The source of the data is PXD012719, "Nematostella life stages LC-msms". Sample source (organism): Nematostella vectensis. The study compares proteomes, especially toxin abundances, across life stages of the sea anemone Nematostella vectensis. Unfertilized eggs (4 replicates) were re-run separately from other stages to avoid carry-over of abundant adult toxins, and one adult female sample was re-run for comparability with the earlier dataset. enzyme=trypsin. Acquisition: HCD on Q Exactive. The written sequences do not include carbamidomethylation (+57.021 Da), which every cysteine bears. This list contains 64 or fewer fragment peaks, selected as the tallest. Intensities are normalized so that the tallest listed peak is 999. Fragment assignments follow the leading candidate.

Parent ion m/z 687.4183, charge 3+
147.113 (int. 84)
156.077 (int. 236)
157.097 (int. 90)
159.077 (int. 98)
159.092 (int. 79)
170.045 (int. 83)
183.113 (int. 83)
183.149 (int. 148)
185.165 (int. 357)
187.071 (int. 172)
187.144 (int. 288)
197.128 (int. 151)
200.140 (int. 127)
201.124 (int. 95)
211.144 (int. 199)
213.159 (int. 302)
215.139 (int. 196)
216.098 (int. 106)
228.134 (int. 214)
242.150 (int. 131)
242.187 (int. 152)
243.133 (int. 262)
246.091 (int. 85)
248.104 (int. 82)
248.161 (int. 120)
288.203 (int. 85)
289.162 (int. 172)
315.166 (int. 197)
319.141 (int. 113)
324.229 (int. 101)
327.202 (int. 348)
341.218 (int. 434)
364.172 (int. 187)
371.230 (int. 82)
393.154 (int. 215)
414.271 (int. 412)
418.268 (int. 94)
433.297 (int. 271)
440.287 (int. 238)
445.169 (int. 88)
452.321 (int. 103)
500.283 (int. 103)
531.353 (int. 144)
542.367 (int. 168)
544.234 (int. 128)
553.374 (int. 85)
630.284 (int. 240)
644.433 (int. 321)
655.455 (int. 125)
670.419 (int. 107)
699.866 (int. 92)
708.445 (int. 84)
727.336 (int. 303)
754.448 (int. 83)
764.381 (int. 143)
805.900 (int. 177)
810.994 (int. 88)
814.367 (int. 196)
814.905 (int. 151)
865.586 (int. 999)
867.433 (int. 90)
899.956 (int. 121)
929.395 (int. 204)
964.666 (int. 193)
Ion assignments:
  147.113 y1 +K
  414.271 y4 +PLG
  542.367 y5 +K
  655.455 y6 +I
  865.586 y8 +PI
  433.297 y8^2
  964.666 y9 +V
  754.448 y14^2
  810.994 y15^2 +I
  213.159 b2 +VL
  341.218 b3 +Q
  440.287 b4 +V
  553.374 b5 +I
  185.165 a2
  324.229 internal PII
  445.169 internal SQDN
  452.321 internal PIIK
Leading candidate: VLQVISQDNVVPIIKPLGK [high, 99%]
Modifications: none; Monoisotopic mass: 2059.2405 Da; Precursor error: -3.6 ppm; Explained intensity: 36%; Neutral mass: 2059.233 Da; Stretches of unproven order: V1-L2, S6-V10, P12-I13, P16-G18